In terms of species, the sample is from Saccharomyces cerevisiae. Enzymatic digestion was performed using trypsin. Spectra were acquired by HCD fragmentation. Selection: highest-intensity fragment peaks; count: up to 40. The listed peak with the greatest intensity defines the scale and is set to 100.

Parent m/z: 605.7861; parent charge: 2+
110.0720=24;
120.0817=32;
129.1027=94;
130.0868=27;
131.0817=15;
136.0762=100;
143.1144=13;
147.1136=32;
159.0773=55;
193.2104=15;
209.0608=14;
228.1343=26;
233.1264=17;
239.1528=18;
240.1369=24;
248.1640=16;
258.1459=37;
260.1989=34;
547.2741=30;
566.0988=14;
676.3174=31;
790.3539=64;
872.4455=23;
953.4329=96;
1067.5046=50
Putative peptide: TGVYNEGDDLK
Estimated confidence: secure
PTMs: none
Formula: C51H79N13O21
Mass error: +5.2 ppm
Matched intensity: 71%
Bonds covered: 7 of 10
Protein match: Mitochondrial hydrolase YKR070W (YKR070W, P36151)
Location: 319-329
Residues the ladder does not order: T1-G2, G7-D9
What each peak is:
| m/z | ion |
|---|---|
| 129.1027 | y1-H2O |
| 130.0868 | y1-NH3 |
| 131.0817 | a2 |
| 136.0762 | immonium Y |
| 147.1136 | y1 |
| 159.0773 | b2 |
| 240.1369 | b3-H2O |
| 258.1459 | b3 |
| 260.1989 | y2 |
| 547.2741 | y5 |
| 676.3174 | y6 |
| 790.3539 | y7 |
| 953.4329 | y8 |